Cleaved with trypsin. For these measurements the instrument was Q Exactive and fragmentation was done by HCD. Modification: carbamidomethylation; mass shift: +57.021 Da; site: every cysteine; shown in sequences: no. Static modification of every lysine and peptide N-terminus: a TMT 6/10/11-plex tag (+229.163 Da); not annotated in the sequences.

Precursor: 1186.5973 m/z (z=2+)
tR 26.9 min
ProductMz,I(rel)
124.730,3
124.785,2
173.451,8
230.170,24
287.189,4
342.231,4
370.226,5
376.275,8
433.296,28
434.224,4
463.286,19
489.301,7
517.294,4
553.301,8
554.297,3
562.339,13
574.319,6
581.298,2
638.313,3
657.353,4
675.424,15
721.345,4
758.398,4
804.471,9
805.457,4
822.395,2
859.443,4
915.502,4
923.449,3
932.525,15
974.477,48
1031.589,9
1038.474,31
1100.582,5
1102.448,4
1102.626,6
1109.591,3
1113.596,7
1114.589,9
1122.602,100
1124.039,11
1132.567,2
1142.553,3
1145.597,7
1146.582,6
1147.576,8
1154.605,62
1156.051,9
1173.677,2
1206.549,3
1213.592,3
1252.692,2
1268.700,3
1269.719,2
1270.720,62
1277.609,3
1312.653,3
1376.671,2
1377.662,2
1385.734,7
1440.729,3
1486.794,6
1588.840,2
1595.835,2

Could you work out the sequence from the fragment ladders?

The precursor ion (m/z 1186.5973, charge 2+) has a neutral mass of 2371.180 Da.

Series: y; read from: C-terminus; start: water plus a proton (19.018):
y1 376.275: +357.257 = K(+229.16)
y2 433.296: +57.021 = G
y3 562.339: +129.043 = E
y4 675.424: +113.085 = L/I
y5 804.471: +129.047 = E
y6 932.525: +128.054 = Q
y7 1031.589: +99.064 = V
y8 1102.626: +71.037 = A
y9 1173.677: +71.051 = A
y10 1270.720: +97.043 = P
y11 1385.734: +115.014 = D
y12 1486.794: +101.060 = T
The gap from the last y ion to the whole peptide (MH+) is 885.39, which corresponds to a gap, not read here

b ladder (N-terminus first), start = proton (1.007):
b1 287.189: +286.182 = G with the terminal +229.16
b2 434.224: +147.035 = M(+15.99)
b3 581.298: +147.074 = F
b4 638.313: +57.015 = G

Joining the ladders at b 638.313 and y 1486.794: 248.09 = a gap consistent with M(+15.99) + T

Partial sequence: GM[Oxidation]FG[248.09 Da]TDPAAVQELEGK. Mass does not tell L from I, so L stands for either.

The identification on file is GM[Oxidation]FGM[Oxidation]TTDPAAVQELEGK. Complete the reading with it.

248.09 Da is M[Oxidation]T, whose residues add up to 248.083.
Peptide mass: 2371.181 Da (calculated).

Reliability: very strong, 99%
Identified fragments: 1270.720 [y10], 1038.474 [b8-CH4SO], 433.296 [y2], 230.170 [intact tag], 675.424 [y4], 932.525 [y6], 562.339 [y3], 1031.589 [y7], 804.471 [y5], 553.301 [a3], 376.275 [y1], 1385.734 [y11], 1486.794 [y12], 574.319 [b4-CH4SO], 1102.626 [y8], 370.226 [b2-CH4SO], 517.294 [b3-CH4SO], 434.224 [b2], 915.502 [y6-NH3], 287.189 [b1], 859.443 [y14-NH3^2+], 1277.609 [b11-CH4SO], 923.449 [b7-CH4SO], 638.313 [b4], 1173.677 [y9], 1252.692 [y10-H2O], 581.298 [b3], 822.395 [b6-CH4SO], 1376.671 [b12-CH4SO]